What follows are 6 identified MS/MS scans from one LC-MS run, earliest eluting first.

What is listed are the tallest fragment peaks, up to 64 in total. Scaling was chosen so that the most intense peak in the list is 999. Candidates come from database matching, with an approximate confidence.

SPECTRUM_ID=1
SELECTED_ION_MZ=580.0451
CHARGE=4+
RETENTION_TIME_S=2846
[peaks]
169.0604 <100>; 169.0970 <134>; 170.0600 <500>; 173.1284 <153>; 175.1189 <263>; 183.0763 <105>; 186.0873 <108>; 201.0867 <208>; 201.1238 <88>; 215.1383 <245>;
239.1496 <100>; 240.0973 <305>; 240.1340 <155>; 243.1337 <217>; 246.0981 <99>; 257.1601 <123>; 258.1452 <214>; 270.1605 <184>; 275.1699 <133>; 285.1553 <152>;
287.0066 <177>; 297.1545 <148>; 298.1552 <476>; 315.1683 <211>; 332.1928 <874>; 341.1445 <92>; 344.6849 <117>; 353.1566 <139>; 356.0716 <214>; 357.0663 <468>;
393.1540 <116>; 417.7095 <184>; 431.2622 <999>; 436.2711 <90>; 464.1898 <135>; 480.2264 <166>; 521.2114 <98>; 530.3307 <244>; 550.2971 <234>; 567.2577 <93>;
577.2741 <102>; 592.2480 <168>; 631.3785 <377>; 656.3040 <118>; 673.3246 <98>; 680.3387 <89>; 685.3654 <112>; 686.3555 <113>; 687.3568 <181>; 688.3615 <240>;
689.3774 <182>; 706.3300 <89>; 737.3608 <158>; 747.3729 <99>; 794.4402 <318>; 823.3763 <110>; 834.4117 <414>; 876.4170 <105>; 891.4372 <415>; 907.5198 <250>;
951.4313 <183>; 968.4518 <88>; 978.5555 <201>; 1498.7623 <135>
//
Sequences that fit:
#1 WKGTEAEQQGSHALYTVVGQK: very likely, 90%
Annotation:
| m/z | ion |
|---|---|
| 257.1601 | y5-NH3++ |
| 258.1452 | y2-NH3 |
| 275.1699 | y2 |
| 285.1553 | VGQ internal |
| 298.1552 | b2-NH3 |
| 315.1683 | y3-NH3 |
| 332.1928 | y3 |
| 353.1566 | GSHA internal |
| 431.2622 | y4 |
| 530.3307 | y5 |
| 631.3785 | y6 |
| 656.3040 | b6-NH3 |
| 673.3246 | b6 |
| 685.3654 | y13-H2O++ |
| 794.4402 | y7 |
| 907.5198 | y8 |
| 978.5555 | y9 |
| 1498.7623 | y14-NH3 |

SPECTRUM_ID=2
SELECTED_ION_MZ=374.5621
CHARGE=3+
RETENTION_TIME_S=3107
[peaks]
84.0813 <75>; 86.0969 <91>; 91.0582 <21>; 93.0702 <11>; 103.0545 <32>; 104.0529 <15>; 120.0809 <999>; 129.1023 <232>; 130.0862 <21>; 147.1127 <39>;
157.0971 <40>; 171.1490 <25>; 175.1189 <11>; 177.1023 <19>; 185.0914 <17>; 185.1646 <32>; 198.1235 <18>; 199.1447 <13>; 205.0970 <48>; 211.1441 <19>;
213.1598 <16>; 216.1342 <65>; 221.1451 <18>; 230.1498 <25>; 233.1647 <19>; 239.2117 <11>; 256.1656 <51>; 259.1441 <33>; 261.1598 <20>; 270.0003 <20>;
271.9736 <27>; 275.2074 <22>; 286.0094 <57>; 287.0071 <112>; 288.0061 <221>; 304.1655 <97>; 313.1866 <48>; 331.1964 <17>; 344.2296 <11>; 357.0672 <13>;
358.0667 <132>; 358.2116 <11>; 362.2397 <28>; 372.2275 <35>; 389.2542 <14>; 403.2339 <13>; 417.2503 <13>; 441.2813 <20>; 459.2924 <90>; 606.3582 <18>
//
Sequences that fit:
#1 FGVVLFPSKK: very likely, 90%
#2 FGVVIFPSKK: long shot, 5%
These differ only by I and L, which have the same mass.
Annotation (best match):
| m/z | ion |
|---|---|
| 84.0813 | Imm-K-NH3 |
| 86.0969 | Imm-L/I |
| 120.0809 | Imm-F |
| 129.1023 | y1-H2O |
| 130.0862 | y1-NH3 |
| 147.1127 | y1 |
| 157.0971 | GV internal |
| 171.1490 | VV-CO internal |
| 177.1023 | a2 |
| 185.0914 | PS internal |
| 185.1646 | VL-CO internal |
| 198.1235 | SK-H2O internal |
| 199.1447 | VV internal |
| 205.0970 | b2 |
| 213.1598 | VL internal |
| 216.1342 | SK internal |
| 221.1451 | y4-H2O++ |
| 230.1498 | y4++ |
| 233.1647 | LF-CO internal |
| 256.1656 | GVV internal |
| 261.1598 | LF internal |
| 275.2074 | y2 |
| 304.1655 | b3 |
| 313.1866 | PSK internal |
| 344.2296 | y3-H2O |
| 358.2116 | LFP internal |
| 362.2397 | y3 |
| 403.2339 | b4 |
| 441.2813 | y4-H2O |
| 459.2924 | y4 |
| 606.3582 | y5 |

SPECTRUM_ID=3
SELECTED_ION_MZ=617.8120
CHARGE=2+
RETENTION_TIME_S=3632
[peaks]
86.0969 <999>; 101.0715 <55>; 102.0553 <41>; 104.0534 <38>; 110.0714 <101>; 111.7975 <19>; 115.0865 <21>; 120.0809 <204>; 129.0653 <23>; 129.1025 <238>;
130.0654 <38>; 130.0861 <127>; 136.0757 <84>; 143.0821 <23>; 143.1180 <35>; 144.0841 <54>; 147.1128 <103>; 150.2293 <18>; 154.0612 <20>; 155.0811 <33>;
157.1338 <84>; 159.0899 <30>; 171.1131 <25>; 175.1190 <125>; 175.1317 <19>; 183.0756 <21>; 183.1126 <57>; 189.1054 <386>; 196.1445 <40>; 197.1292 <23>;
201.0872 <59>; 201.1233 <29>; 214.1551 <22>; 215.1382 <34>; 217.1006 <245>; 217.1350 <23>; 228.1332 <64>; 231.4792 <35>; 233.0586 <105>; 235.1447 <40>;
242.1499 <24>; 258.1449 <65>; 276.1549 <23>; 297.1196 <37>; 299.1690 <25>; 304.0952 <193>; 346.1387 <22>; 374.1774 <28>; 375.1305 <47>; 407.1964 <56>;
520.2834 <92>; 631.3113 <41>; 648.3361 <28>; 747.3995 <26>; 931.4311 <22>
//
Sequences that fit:
#1 ICEAAVQLMEK: near certain, 99%
Annotation:
| m/z | ion |
|---|---|
| 86.0969 | Imm-L/I |
| 101.0715 | Imm-Q |
| 102.0553 | Imm-E |
| 104.0534 | Imm-M |
| 115.0865 | AA-CO internal |
| 129.1025 | y1-H2O |
| 130.0861 | y1-NH3 |
| 143.0821 | AA internal |
| 143.1180 | AV-CO internal |
| 147.1128 | y1 |
| 171.1131 | AV internal |
| 183.0756 | EA-H2O internal |
| 189.1054 | a2 |
| 201.0872 | EA internal |
| 214.1551 | QL-CO internal |
| 217.1006 | b2 |
| 228.1332 | VQ internal |
| 233.0586 | CE internal |
| 242.1499 | QL internal |
| 258.1449 | y2-H2O |
| 276.1549 | y2 |
| 299.1690 | AVQ internal |
| 304.0952 | CEA internal |
| 346.1387 | b3 |
| 375.1305 | CEAA internal |
| 407.1964 | y3 |
| 520.2834 | y4 |
| 631.3113 | y5-NH3 |
| 648.3361 | y5 |
| 747.3995 | y6 |

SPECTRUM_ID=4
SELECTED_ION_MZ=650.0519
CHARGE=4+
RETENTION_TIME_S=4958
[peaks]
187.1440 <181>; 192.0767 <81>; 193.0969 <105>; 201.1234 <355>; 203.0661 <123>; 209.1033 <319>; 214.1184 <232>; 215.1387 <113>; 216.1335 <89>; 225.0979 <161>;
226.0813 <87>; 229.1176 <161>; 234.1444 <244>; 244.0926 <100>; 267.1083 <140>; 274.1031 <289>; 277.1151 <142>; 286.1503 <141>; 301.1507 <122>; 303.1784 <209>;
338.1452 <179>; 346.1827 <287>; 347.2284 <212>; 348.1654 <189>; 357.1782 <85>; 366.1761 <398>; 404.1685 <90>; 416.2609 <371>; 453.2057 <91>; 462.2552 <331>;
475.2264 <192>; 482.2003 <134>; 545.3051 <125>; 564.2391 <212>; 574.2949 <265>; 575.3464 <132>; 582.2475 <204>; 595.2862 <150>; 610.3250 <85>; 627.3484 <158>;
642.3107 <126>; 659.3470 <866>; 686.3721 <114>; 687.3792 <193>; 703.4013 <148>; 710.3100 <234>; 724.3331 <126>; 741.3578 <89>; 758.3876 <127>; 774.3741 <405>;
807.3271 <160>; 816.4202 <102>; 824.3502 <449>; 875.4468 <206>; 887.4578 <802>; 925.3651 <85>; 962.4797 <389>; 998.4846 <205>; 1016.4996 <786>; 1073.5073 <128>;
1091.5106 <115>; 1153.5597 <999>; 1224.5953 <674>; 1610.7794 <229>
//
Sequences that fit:
#1 DLHSEQNYSDAIAHEIDNEIQR: near certain, 99%
Annotation:
| m/z | ion |
|---|---|
| 201.1234 | a2 |
| 203.0661 | SD internal |
| 209.1033 | AH internal |
| 225.0979 | HS internal |
| 226.0813 | NE-H2O internal |
| 229.1176 | b2 |
| 244.0926 | NE internal |
| 267.1083 | HE internal |
| 274.1031 | SDA internal |
| 286.1503 | y2-NH3 |
| 303.1784 | y2 |
| 338.1452 | AHE internal |
| 348.1654 | b3-H2O |
| 357.1782 | NEI internal |
| 366.1761 | b3 |
| 404.1685 | b7-NH3++ |
| 416.2609 | y3 |
| 453.2057 | b4 |
| 482.2003 | HSEQ internal |
| 545.3051 | y4 |
| 564.2391 | b5-H2O |
| 582.2475 | b5 |
| 659.3470 | y5 |
| 710.3100 | b6 |
| 774.3741 | y6 |
| 807.3271 | b7-NH3 |
| 824.3502 | b7 |
| 887.4578 | y7 |
| 998.4846 | y8-H2O |
| 1016.4996 | y8 |
| 1153.5597 | y9 |
| 1224.5953 | y10 |
| 1610.7794 | y14 |
Apparently also in the isolation window: VNLTQAMVESGDQIDLSK, charge 3, m/z 649.99; its peaks: b2 214.1184, y2 234.1444, y3 347.2284, y4 462.2552, b6 627.3484, y6 703.4013, b7 758.3876, y8 875.4468, y9 962.4797

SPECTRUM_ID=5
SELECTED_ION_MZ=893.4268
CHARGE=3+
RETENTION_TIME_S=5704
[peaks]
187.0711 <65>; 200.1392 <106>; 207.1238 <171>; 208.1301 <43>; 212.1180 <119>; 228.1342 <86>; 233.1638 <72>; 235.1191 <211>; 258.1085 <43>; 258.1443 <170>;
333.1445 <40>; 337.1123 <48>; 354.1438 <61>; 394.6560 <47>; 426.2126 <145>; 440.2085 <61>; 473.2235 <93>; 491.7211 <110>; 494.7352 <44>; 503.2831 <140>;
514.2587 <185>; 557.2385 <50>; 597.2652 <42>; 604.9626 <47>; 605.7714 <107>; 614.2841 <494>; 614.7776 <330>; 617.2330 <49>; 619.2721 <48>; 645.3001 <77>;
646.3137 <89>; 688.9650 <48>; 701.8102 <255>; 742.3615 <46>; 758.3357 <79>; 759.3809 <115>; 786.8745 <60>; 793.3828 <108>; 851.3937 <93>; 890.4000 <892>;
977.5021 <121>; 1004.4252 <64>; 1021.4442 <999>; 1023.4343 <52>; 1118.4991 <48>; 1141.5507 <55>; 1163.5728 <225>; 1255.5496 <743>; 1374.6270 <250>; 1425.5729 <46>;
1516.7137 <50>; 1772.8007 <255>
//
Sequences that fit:
#1 FNDLREDMPHFIGEAFQQNLEK: very likely, 90%
Annotation:
| m/z | ion |
|---|---|
| 187.0711 | GE internal |
| 200.1392 | NL-CO internal |
| 207.1238 | PH-CO internal |
| 228.1342 | NL internal |
| 235.1191 | PH internal |
| 258.1085 | GEA internal |
| 258.1443 | y2-H2O |
| 503.2831 | y4 |
| 514.2587 | DLRE internal |
| 619.2721 | b10-H2O++ |
| 701.8102 | b11++ |
| 742.3615 | y6-NH3 |
| 758.3357 | b6-NH3 |
| 786.8745 | b13++ |
| 851.3937 | b14++ |
| 890.4000 | b7 |
| 977.5021 | y8 |
| 1004.4252 | b8-NH3 |
| 1021.4442 | b8 |
| 1118.4991 | b9 |
| 1163.5728 | y10 |
| 1255.5496 | b10 |
| 1772.8007 | b15 |

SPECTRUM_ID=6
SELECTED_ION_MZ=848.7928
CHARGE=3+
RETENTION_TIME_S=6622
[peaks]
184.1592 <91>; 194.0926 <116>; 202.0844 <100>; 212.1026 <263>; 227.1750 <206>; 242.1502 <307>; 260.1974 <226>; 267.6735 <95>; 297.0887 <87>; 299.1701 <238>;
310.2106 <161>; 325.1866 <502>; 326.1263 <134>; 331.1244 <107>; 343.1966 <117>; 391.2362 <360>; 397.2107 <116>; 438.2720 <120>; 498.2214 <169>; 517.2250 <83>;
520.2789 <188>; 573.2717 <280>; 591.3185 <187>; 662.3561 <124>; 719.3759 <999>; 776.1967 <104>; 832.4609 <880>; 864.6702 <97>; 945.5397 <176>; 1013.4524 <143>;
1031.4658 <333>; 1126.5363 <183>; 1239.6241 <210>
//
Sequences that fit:
#1 QGLDTSVSNELILQTLIGAAEMLK: very likely, 90%
Annotation:
| m/z | ion |
|---|---|
| 202.0844 | SN internal |
| 227.1750 | LI internal |
| 242.1502 | LQ internal |
| 260.1974 | y2 |
| 299.1701 | b3 |
| 325.1866 | LQT-H2O internal |
| 331.1244 | SNE internal |
| 343.1966 | LQT internal |
| 391.2362 | y3 |
| 498.2214 | b5-NH3 |
| 520.2789 | y4 |
| 591.3185 | y5 |
| 662.3561 | y6 |
| 719.3759 | y7 |
| 832.4609 | y8 |
| 945.5397 | y9 |
| 1013.4524 | b10-H2O |
| 1031.4658 | b10 |
| 1126.5363 | b11-H2O |
| 1239.6241 | b12-H2O |

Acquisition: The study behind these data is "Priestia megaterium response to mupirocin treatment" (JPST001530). The specimen is from Priestia megaterium NBRC 15308 = ATCC 14581. Sample details: strain: NBRC 15308 (ATCC 14581). Digestion was done with trypsin. Instrument used: Q Exactive.